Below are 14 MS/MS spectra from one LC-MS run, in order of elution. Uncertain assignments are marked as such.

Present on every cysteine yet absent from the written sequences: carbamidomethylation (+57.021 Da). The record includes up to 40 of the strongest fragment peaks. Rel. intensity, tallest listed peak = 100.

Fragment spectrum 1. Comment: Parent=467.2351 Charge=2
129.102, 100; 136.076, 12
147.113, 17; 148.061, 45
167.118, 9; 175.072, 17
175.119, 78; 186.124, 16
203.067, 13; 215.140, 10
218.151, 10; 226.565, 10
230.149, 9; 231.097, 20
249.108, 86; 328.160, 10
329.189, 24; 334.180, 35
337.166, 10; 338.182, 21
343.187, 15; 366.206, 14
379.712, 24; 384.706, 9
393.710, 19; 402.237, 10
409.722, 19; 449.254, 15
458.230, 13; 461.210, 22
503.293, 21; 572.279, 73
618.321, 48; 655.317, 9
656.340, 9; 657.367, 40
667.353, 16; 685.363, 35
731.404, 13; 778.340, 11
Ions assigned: 175.072 is a2, 175.119 is y1, 203.067 is b2, 366.206 is y6^2+, 409.722 is y7^2+, 458.230 is precursor-H2O^2+, 503.293 is y4, 618.321 is y5, 731.404 is y6
Proposed peptide: DSLDAKER
How sure: 0.99
Mass error: -0.7 ppm; Protein match: Transcriptional regulator (Ferpe_0818, H9UBP1); Organism: Fervidobacterium pennivorans

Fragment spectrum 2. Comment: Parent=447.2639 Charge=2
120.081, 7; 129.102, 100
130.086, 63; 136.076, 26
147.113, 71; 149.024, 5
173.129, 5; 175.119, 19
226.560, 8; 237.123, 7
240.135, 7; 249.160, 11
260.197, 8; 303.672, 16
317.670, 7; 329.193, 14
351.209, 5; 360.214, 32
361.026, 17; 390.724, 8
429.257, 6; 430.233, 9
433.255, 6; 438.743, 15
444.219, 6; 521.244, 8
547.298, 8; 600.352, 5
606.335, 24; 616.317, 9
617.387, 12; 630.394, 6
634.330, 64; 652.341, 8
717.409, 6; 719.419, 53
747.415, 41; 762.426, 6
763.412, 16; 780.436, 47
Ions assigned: 129.102 is y1-H2O, 130.086 is y1-NH3, 136.076 is Imm-Y, 147.113 is y1, 249.160 is a2, 260.197 is y2, 317.670 is b5^2+, 390.724 is y6^2+, 433.255 is b3, 521.244 is internal YRNS, 547.298 is b4, 600.352 is y5-NH3, 606.335 is a5, 616.317 is b5-H2O, 634.330 is b5, 719.419 is a6, 747.415 is b6, 762.426 is y6-H2O, 763.412 is y6-NH3, 780.436 is y6
Proposed peptide: IYRNSLK
How sure: 0.99
Mass error: +0.2 ppm; Protein match: Alcohol dehydrogenase, class IV (Ferpe_1767, H9UE77); Organism: Fervidobacterium pennivorans

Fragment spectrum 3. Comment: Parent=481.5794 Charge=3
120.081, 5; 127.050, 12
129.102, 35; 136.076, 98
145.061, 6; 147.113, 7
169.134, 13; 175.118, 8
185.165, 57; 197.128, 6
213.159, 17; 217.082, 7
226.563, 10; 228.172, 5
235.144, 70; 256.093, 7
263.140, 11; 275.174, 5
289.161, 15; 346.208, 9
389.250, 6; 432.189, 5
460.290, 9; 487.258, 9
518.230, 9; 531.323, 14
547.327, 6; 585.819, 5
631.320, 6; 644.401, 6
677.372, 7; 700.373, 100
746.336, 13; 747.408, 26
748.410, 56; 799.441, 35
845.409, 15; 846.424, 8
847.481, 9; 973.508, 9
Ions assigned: 127.050 is b2-H2O, 145.061 is b2, 175.118 is y1, 256.093 is b3-H2O, 289.161 is y2, 487.258 is y8^2+, 518.230 is y4, 631.320 is y5, 746.336 is y6, 845.409 is y7, 973.508 is y8
Proposed peptide: GSEPVKVDINDNR
How sure: 0.90
Mass error: +0.2 ppm; Protein match: Putative gluconeogenesis factor (Ferpe_1471, H9UDE7); Organism: Fervidobacterium pennivorans

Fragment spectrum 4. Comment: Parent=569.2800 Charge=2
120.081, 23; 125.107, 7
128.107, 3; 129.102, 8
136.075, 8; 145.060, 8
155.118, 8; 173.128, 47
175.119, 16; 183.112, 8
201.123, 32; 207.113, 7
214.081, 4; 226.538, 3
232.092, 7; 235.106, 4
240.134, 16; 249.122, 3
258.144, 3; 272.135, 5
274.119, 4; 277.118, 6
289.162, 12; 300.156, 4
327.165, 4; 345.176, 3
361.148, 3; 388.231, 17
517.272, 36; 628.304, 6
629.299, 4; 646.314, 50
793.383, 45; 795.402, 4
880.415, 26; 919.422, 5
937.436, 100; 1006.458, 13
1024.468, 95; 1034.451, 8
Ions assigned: 120.081 is Imm-F, 145.060 is internal SG, 173.128 is a2, 175.119 is y1, 183.112 is b2-H2O, 201.123 is b2, 207.113 is internal SF-CO, 214.081 is internal SGS-H2O, 232.092 is internal SGS, 235.106 is internal SF, 240.134 is b3-H2O, 249.122 is internal FE-CO, 258.144 is b3, 272.135 is y2-NH3, 277.118 is internal FE, 289.162 is y2, 327.165 is b4-H2O, 345.176 is b4, 388.231 is y3, 517.272 is y4, 628.304 is y5-H2O, 646.314 is y5, 793.383 is y6, 880.415 is y7, 919.422 is y8-H2O, 937.436 is y8, 1006.458 is y9-H2O, 1024.468 is y9
Proposed peptide: LSGSFEEVNR
How sure: 0.99
Mass error: -0.7 ppm; Protein match: Maltose/maltodextrin transport system permease protein (Ferpe_0983, H9UC50); Organism: Fervidobacterium pennivorans

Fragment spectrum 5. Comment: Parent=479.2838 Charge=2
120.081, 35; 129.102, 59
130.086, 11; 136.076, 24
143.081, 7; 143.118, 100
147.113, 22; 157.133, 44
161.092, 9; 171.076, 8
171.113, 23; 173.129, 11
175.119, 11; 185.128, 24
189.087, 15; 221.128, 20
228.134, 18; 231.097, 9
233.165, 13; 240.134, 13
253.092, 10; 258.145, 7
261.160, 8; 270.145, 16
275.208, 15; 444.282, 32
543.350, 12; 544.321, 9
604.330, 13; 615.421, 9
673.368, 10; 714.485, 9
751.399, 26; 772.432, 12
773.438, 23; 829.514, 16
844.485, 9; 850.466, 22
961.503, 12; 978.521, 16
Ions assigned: 129.102 is y1-H2O, 130.086 is y1-NH3, 147.113 is y1, 157.133 is a2, 185.128 is b2, 444.282 is y4, 543.350 is y5, 773.438 is y7, 844.485 is y8
Proposed peptide: LATEVPTVK
How sure: 0.99
Mass error: -1.3 ppm
Probably co-isolated: AVSTVQVFAEEKK, 3+, precursor 479.26. Ions: 171.113 is b2, 258.145 is b3, 275.208 is y2, 604.330 is y5, 751.399 is y6, 850.466 is y7, 978.521 is y8

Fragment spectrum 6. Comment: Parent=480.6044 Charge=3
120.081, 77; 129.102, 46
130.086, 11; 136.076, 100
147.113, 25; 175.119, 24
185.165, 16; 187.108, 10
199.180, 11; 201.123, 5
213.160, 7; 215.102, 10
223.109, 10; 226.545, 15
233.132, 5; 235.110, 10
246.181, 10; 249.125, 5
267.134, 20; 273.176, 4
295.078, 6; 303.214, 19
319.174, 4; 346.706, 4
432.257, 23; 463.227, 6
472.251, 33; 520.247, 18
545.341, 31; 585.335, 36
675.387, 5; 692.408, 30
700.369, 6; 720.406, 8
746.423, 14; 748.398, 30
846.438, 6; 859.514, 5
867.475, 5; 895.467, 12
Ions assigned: 120.081 is Imm-F, 136.076 is Imm-Y, 175.119 is y1, 273.176 is y4^2+, 303.214 is y2, 346.706 is y5^2+, 432.257 is y3, 472.251 is b4, 545.341 is y4, 585.335 is b5, 675.387 is y5-NH3, 692.408 is y5, 720.406 is precursor^2+, 748.398 is b6, 867.475 is a7, 895.467 is b7
Proposed peptide: SRLDLYFIEKR
How sure: 0.99
Mass error: -1.3 ppm; Protein match: Carbohydrate ABC transporter membrane protein 2, CUT1 family (Ferpe_0808, H9UBN1); Organism: Fervidobacterium pennivorans

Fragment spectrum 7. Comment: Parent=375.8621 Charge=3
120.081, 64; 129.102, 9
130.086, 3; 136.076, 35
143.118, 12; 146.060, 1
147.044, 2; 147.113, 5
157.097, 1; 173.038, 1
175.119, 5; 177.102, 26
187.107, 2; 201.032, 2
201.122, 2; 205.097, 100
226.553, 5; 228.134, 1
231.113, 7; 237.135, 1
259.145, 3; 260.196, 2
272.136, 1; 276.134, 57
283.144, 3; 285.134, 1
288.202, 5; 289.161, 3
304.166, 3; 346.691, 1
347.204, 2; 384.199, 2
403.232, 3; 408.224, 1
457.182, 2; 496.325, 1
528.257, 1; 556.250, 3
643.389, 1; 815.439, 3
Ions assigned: 120.081 is Imm-F, 129.102 is y1-H2O, 130.086 is y1-NH3, 136.076 is Imm-Y, 147.113 is y1, 260.196 is y2, 283.144 is a2, 408.224 is y7^2+, 457.182 is internal GDFH, 496.325 is y4, 643.389 is y5, 815.439 is y7
Proposed peptide: YFGDFHVLK
How sure: 0.99
Mass error: -0.9 ppm; Protein match: Spermidine/putrescine import ATP-binding protein PotA (potA, H9U9X7); Organism: Fervidobacterium pennivorans

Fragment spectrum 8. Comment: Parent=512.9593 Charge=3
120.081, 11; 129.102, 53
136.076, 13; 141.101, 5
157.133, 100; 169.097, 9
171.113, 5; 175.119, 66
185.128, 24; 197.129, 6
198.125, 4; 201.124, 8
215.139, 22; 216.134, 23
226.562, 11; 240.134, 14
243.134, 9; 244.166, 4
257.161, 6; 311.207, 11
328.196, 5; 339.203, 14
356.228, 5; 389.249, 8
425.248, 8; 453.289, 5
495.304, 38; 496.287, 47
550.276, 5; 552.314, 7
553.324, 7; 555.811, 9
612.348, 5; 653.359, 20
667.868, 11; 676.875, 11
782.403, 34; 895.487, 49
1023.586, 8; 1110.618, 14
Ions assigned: 136.076 is Imm-Y, 157.133 is a2, 175.119 is y1, 185.128 is b2, 197.129 is internal TL-H2O, 198.125 is internal SK-H2O, 201.124 is internal LS, 215.139 is internal TL, 216.134 is internal SK, 243.134 is internal IE, 389.249 is y3, 552.314 is y4, 555.811 is y9^2+, 612.348 is y10^2+, 653.359 is y5, 667.868 is y11-H2O^2+, 676.875 is y11^2+, 782.403 is y6, 895.487 is y7, 1023.586 is y8, 1110.618 is y9
Proposed peptide: AIELSKLETYTLR
How sure: 0.99
Mass error: +0.1 ppm; Protein match: Periplasmic protein involved in polysaccharide export (Ferpe_0100, H9U9R9); Organism: Fervidobacterium pennivorans

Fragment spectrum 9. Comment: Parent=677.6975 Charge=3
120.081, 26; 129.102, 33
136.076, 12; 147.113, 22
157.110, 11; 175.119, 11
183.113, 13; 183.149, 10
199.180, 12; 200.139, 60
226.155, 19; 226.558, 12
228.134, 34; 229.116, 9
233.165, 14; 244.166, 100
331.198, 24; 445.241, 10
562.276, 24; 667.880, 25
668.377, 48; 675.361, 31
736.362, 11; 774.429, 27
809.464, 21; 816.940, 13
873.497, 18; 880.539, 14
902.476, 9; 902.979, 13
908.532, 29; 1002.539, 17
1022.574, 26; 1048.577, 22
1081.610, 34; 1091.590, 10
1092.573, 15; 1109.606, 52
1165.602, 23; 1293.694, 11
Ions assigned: 136.076 is Imm-Y, 157.110 is y1-H2O, 175.119 is y1, 200.139 is a2, 228.134 is b2, 562.276 is y4, 675.361 is y5, 774.429 is y6, 816.940 is y13^2+, 873.497 is y7, 902.476 is y15^2+, 902.979 is y15^2+ iso1, 1002.539 is y8, 1165.602 is y9, 1293.694 is y10
Proposed peptide: NLGNPLEKYEVVLNLCR
How sure: 0.75
Close rivals: NLGNPIEKYEVVLNLCR (0.25)

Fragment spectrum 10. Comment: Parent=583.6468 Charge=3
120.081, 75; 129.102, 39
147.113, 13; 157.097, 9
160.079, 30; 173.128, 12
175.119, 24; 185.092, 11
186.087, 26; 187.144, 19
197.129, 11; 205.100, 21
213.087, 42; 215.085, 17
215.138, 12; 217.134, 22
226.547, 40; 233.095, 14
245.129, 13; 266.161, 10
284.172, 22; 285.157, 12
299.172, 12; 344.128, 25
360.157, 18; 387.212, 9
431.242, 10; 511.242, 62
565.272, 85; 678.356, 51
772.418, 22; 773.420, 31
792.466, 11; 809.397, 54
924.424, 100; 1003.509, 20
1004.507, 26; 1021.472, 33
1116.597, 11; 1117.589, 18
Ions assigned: 120.081 is Imm-F, 129.102 is y1-H2O, 147.113 is y1, 792.466 is y7
Proposed peptide: MNNLIEEIALDKFAK
How sure: 0.60

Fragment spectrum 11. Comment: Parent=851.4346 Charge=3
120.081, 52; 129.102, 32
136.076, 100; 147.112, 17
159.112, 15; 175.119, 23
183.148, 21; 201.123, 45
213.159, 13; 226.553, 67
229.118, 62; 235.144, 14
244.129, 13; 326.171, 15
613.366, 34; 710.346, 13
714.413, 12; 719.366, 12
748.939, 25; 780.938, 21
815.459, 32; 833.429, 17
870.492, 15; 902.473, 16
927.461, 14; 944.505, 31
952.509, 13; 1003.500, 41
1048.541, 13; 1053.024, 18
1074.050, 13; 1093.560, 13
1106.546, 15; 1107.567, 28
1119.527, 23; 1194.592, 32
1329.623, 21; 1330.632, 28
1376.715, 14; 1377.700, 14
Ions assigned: 136.076 is Imm-Y, 175.119 is y1, 201.123 is a2, 229.118 is b2, 326.171 is internal PDI, 613.366 is y5, 714.413 is y6, 719.366 is b6, 815.459 is y7, 944.505 is y8, 1107.567 is y9, 1194.592 is y10
Proposed peptide: VEVDYLINNANLSYETTPDIIR
How sure: 0.90
Mass error: +0.5 ppm; Protein match: Cobalamin biosynthesis protein CobQ (Ferpe_0347, H9UAE5); Organism: Fervidobacterium pennivorans

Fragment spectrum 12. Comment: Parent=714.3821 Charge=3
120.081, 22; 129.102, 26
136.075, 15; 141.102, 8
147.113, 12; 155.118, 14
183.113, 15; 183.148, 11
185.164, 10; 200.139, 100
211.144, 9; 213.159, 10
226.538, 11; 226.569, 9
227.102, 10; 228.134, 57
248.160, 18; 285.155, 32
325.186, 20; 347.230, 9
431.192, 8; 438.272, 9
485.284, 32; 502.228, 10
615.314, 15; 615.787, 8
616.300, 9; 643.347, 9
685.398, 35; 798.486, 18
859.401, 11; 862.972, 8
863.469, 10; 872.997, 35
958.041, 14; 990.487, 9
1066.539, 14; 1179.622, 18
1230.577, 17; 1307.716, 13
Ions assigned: 136.075 is Imm-Y, 485.284 is y5, 615.787 is b11^2+, 685.398 is y7, 798.486 is y8, 859.401 is b8, 1230.577 is b11
Proposed peptide: YGGRVPDNLEELLSLPGVGR
How sure: 0.90
Mass error: -1.5 ppm; Protein match: Endonuclease III (nth, H9UA06); Organism: Fervidobacterium pennivorans
Probably co-isolated: NIGIPLNLKLTDFNEIVTK, 3+, precursor 714.74. Ions: 147.113 is y1, 228.134 is b2, 248.160 is y2, 285.155 is b3, 347.230 is y3, 1066.539 is y9, 1179.622 is y10, 1307.716 is y11

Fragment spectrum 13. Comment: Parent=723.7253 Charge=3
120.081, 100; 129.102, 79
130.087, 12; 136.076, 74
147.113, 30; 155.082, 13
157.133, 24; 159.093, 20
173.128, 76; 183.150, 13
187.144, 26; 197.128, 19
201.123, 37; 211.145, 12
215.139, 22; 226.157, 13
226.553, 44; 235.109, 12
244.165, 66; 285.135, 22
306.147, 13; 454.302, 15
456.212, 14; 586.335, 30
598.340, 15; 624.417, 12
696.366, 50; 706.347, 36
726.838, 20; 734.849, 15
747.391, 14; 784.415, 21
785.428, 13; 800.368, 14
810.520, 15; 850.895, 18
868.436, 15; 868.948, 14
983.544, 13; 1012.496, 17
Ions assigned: 120.081 is Imm-F, 129.102 is y1-H2O, 130.087 is y1-NH3, 147.113 is y1, 159.093 is Imm-W, 226.157 is y2-H2O, 244.165 is y2, 285.135 is b2, 454.302 is y4, 598.340 is b5, 624.417 is y6, 784.415 is b6, 810.520 is y8
Proposed peptide: FHSLIWPAM[Oxidation]LM[Oxidation]SVGLPLPK
How sure: 0.90
Mass error: +0.7 ppm; Protein match: Methionine--tRNA ligase (metG, H9UC66); Organism: Fervidobacterium pennivorans

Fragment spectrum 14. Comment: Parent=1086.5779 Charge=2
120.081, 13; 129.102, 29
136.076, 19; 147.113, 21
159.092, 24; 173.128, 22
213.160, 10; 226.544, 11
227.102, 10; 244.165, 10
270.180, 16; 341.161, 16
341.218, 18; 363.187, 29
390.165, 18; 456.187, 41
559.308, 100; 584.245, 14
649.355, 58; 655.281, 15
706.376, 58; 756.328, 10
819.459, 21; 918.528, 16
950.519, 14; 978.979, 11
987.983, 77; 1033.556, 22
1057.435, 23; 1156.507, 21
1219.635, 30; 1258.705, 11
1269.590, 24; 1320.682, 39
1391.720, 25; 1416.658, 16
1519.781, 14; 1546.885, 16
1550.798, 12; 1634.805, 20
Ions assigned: 120.081 is Imm-F, 136.076 is Imm-Y, 159.092 is Imm-W, 213.160 is b2
Proposed peptide: IVLPLSTYTQFYWTVNAR
How sure: 0.45

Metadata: The sample under study is from Fervidobacterium pennivorans DSM 9078. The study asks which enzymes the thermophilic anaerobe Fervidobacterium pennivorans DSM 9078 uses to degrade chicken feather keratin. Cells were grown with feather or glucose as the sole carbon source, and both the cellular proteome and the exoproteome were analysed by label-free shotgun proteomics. Recorded for this sample: strain: DSM 9078; genome: CP003260. Digestion: trypsin. The instrument in this experiment was Orbitrap Exploris 480.